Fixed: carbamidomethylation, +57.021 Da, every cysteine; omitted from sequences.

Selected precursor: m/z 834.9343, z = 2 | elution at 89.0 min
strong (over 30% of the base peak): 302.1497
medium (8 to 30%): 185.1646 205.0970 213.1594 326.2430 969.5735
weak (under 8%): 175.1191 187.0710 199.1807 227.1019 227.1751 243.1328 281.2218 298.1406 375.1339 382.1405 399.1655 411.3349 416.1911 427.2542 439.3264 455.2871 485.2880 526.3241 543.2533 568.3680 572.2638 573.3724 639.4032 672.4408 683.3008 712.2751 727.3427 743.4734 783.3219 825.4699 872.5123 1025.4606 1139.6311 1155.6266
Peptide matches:
  VLLIEAGESNLNNPW (prob. 0.99)
Theoretical neutral mass: 1667.8519 Da | Explained intensity: 66% | Cleavages seen: 10 of 14 | Protein's organism: Sordaria macrospora | Termini: one end was not made by the enzyme | Order taken from the database: V1-L2, G7-E8, S9-L11
Assignments:
| m/z | ion |
|---|---|
| 205.0970 | y1 |
| 302.1497 | y2 |
| 416.1911 | y3 |
| 213.1594 | b2 |
| 326.2430 | b3 |
| 439.3264 | b4 |
| 568.3680 | b5 |
| 639.4032 | b6 |
| 825.4699 | b8 |
| 1139.6311 | b11 |
| 399.1655 | y3-NH3 |
| 185.1646 | a2 |
| 411.3349 | a4 |
| 187.0710 | internal GE |
| 199.1807 | internal LL-CO |
| 227.1751 | internal LL |
| 243.1328 | internal IE |
| 427.2542 | internal LIEA |

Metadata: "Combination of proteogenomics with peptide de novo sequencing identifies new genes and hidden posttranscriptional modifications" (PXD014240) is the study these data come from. Species sampled: Sordaria macrospora. Experimental condition: strain: R19027 (wild type); genotype: wild type; genome: PRJNA391581; material: mycelium; time: 7 days; medium: BMM liquid medium; method: trypsin digestion, pH 8. For digestion, trypsin was used.